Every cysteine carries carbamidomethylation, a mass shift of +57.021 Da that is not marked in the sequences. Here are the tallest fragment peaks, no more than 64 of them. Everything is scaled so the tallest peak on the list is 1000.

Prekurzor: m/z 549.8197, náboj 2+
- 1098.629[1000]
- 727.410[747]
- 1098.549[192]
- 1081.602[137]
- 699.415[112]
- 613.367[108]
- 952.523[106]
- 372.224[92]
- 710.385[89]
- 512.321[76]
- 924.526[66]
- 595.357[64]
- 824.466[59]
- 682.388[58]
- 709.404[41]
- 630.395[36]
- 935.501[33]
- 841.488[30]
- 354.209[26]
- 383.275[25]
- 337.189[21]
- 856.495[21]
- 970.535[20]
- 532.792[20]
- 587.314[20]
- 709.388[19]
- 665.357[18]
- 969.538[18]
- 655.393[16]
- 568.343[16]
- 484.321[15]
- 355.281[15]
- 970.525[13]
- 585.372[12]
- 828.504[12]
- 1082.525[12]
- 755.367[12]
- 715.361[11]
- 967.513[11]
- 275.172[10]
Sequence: RIIETNPQK (0.99)
Formula: C47H83N15O15
Explained intensity: 79%
Backbone bonds with an ion: 6 of 8
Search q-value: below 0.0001
From protein: Uncharacterized protein (D1632_11755, A0A3M7L6F0)
Residues whose order the peaks leave open: R1-I3
Explained peaks: [(275.172, "y2"), (355.281, "a3"), (372.224, "y3"), (383.275, "b3"), (484.321, "a4"), (512.321, "b4"), (585.372, "a5"), (587.314, "y5"), (595.357, "b5-H2O"), (613.367, "b5"), (699.415, "a6"), (709.404, "b6-H2O"), (710.385, "b6-NH3"), (727.410, "b6"), (824.466, "b7"), (924.526, "a8"), (935.501, "b8-NH3"), (952.523, "b8"), (1098.629, "p")]

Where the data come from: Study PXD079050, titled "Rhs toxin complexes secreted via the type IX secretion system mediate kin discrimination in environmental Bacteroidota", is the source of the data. The analysed material came from Chryseobacterium nematophagum. Conditions of this sample: material: culture supernatant (secreted proteins); genotype: wild type; time: overnight culture; extract: TCA precipitation. Cleavage enzyme: trypsin. Data acquired on timsTOF HT.